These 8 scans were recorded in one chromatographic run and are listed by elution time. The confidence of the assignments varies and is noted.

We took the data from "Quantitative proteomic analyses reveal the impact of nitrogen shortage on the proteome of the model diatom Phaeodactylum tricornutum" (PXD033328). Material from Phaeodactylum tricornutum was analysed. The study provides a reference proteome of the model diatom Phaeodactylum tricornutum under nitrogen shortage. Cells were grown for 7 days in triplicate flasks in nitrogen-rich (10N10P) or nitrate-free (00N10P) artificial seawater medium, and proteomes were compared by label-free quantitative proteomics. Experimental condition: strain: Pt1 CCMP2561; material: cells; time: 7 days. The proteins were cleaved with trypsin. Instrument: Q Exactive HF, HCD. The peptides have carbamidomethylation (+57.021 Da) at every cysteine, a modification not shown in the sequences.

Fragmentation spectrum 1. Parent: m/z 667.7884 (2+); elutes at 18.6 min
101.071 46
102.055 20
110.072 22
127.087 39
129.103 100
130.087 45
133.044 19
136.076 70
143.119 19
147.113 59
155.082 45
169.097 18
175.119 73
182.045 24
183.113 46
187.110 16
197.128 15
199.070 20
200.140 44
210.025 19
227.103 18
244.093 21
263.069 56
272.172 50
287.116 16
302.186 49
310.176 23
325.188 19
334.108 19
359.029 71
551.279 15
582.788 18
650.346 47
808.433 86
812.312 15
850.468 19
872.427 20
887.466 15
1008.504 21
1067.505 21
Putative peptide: DM(ox)AEPM(ox)ELNPR, probability 70% or something else, probability 30%
Explained peaks: 808.433 [y7-64], 175.119 [y1], 263.069 [b2], 272.172 [y2], 1008.504 [y9-64], 199.070 [b2-64], 872.427 [y7], 102.055 [imm E], 334.108 [b3]
Apparently also in the isolation window: VAPGCTVVSTSTR, 2+, precursor 667.84. Ions: 325.188 [b4], 551.279 [y5], 650.346 [y6], 850.468 [y8]

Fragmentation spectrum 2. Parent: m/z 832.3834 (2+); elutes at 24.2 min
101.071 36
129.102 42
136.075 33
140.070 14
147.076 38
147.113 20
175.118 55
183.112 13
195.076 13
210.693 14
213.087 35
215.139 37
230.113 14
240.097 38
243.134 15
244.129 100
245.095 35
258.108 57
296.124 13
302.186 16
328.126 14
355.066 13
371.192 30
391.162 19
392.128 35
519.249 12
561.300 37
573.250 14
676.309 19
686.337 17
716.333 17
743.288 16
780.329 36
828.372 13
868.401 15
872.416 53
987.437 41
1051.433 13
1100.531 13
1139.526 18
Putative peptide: LEQELDGVNM(ox)ETNR, probability 85% or something else, probability 15%
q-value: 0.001
Explained peaks: 175.118 [y1], 872.416 [y8-64], 215.139 [a2], 101.071 [imm Q], 780.329 [y6], 371.192 [b3], 716.333 [y6-64], 243.134 [b2], 1100.531 [y10-64], 1051.433 [y9], 519.249 [y4]

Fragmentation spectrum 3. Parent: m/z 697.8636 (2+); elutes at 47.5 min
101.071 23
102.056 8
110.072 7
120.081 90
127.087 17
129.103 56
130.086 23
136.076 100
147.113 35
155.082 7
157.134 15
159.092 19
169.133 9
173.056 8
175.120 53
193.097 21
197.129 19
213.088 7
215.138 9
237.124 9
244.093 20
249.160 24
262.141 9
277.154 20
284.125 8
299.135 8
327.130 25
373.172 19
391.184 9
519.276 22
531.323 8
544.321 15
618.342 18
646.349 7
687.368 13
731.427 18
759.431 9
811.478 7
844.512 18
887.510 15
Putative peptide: no peptide assigned

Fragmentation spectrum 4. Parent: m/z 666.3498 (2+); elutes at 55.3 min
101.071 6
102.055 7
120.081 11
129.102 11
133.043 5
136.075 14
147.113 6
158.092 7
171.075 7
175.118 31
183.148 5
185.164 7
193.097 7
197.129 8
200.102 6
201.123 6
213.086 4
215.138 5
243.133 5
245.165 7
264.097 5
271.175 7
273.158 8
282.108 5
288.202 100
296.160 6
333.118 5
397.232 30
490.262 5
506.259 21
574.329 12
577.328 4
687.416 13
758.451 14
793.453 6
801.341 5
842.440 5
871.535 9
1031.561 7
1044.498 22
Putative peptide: unassigned

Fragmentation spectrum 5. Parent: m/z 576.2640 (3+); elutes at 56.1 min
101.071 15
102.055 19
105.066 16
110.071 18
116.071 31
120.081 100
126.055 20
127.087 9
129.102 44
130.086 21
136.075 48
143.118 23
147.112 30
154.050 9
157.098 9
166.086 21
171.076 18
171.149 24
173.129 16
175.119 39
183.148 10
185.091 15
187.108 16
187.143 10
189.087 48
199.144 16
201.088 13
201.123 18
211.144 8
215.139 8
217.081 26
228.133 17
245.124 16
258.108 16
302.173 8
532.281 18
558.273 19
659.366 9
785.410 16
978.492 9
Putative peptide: none found

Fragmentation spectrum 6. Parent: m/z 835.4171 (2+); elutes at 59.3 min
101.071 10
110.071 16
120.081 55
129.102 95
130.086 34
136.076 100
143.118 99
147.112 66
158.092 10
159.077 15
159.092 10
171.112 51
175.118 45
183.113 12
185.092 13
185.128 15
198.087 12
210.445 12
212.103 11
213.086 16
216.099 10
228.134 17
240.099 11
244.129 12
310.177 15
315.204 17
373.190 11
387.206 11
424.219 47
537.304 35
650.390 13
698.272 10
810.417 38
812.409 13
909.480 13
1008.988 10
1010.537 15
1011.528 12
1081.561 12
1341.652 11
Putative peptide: no peptide assigned

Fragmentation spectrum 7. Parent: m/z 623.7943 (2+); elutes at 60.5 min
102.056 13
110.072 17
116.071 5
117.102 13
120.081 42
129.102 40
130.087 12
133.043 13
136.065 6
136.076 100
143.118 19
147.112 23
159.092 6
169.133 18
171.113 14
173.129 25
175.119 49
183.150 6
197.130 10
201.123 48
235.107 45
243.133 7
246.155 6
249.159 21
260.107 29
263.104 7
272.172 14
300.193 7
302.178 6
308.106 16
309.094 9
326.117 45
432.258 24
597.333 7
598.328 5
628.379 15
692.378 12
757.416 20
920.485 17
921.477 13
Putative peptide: DFYEM(ox)LGVTR, probability 40% or something else, probability 60%
Explained peaks: 136.076 [imm Y], 175.119 [y1], 235.107 [a2], 120.081 [imm F], 432.258 [y4], 757.416 [y7-64], 920.485 [y8-64], 628.379 [y6-64], 102.056 [imm E], 692.378 [y6], 263.104 [b2]

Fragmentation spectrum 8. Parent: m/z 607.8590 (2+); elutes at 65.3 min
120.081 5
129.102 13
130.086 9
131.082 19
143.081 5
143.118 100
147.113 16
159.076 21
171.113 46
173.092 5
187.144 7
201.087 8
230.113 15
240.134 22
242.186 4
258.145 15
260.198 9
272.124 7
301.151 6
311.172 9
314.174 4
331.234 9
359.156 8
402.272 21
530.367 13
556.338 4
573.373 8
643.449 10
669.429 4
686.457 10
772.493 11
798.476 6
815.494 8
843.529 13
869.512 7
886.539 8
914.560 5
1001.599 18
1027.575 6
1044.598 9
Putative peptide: KAEAELTLALR, probability 90%
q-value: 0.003
Explained peaks: 686.457 [y6], 311.172 [b3-18], 886.539 [y8], 573.373 [y5], 815.494 [y7], 869.512 [y8-17], 798.476 [y7-17], 669.429 [y6-17], 556.338 [y5-17]